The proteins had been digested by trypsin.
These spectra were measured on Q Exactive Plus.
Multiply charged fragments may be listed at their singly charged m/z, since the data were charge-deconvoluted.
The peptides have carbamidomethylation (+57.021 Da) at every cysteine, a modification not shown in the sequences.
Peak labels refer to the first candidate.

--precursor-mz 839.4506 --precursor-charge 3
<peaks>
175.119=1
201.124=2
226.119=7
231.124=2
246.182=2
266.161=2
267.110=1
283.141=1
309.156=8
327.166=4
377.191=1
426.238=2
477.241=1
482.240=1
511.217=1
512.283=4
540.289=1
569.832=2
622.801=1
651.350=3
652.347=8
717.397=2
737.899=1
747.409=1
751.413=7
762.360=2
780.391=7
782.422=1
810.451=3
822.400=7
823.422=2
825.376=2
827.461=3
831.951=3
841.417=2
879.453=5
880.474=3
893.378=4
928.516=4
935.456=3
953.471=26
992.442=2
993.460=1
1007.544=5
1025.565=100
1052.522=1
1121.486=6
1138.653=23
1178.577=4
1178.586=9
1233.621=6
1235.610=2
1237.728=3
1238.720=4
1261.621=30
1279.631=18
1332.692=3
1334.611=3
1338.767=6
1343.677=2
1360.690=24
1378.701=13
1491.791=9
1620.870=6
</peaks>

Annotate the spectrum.
1025.565 = y9; 1261.621 = b12-H2O; 953.471 = b9; 1360.690 = b13-H2O; 1138.653 = y10; 1279.631 = b12; 1378.701 = b13; 1491.791 = b14; 309.156 = int(PQT-H2O); 652.347 = b6; 226.119 = int(PQ); 751.413 = b7; 1338.767 = y12; 1007.544 = y9-H2O; 928.516 = y8; 512.283 = y4; 1178.577 = b11; 327.166 = int(PQT); 810.451 = y7-NH3; 827.461 = y7; 935.456 = b9-H2O; 651.350 = int(PTTTLH); 1237.728 = y11; 266.161 = b2; 426.238 = int(PQTV); 201.124 = int(TV); 246.182 = y2; 569.832 = y10^2; 267.110 = int(HE); 482.240 = b4; 477.241 = b9^2; 377.191 = b3-H2O

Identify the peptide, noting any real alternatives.
KHESGIVSDPQTVLPTTTLHEVK
Match confidence: firm

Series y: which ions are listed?
y2, y4, y7, y8, y9, y10, y11 and y12.